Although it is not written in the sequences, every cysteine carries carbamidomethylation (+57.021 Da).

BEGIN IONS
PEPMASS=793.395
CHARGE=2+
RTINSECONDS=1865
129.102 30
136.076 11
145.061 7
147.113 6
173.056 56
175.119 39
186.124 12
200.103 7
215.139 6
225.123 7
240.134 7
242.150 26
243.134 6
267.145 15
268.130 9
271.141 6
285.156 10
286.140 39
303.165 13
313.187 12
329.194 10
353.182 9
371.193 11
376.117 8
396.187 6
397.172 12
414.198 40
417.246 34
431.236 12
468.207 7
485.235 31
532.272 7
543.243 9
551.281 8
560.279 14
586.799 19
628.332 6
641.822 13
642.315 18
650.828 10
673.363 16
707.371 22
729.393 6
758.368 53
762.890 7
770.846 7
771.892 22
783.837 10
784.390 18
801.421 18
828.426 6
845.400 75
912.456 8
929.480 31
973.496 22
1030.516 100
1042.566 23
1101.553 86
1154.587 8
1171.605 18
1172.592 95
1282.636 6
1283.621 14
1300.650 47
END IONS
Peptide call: (+43.01)-ELQAAGKSPEDLER
Certainty: high, 99%
Modified residues: carbamylation on the N-terminus; Theoretical neutral mass: 1584.7744 Da; Explained intensity: 75%; Bond coverage: 12 of 13; Taxon: Homo sapiens; Precursor neutral mass: 1584.775 Da
Annotated peaks:
- y(1) +R, 175.12
- y(3) +LE, 417.25
- y(4) +D, 532.27
- y(6) +PE, 758.37
- y(7) +S, 845.40
- y(8) +K, 973.50
- y(9) +G, 1030.52
- y(10) +A, 1101.55
- y(10)++, 551.28
- y(11) +A, 1172.59
- y(11)++, 586.80
- y(12) +Q, 1300.65
- y(12)++, 650.83
- y(13)++ +L, 707.37
- b(1) +(+43.01)-E, 173.06
- b(2) +L, 286.14
- b(3) +Q, 414.20
- b(4) +A, 485.24
- b(8), 828.43
- b(12), 1282.64
- b(12)++, 641.82
- y(11)-H2O, 1154.59
- y(12)-NH3, 1283.62
- y(12)-NH3++, 642.32
- b(2)-H2O, 268.13
- b(3)-H2O, 396.19
- b(3)-NH3, 397.17
- b(4)-NH3, 468.21
- a(1), 145.06
- precursor-H2O++, 784.39
- internal-GK, 186.12
- internal-QA, 200.10
- internal-LE-CO, 215.14
- internal-LE-H2O, 225.12
- internal-LQ, 242.15
- internal-LE, 243.13
- internal-QAA, 271.14
- internal-LQA, 313.19

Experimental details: Organism(s): Homo sapiens. The digestion used trypsin. Ion dissociation was performed by HCD.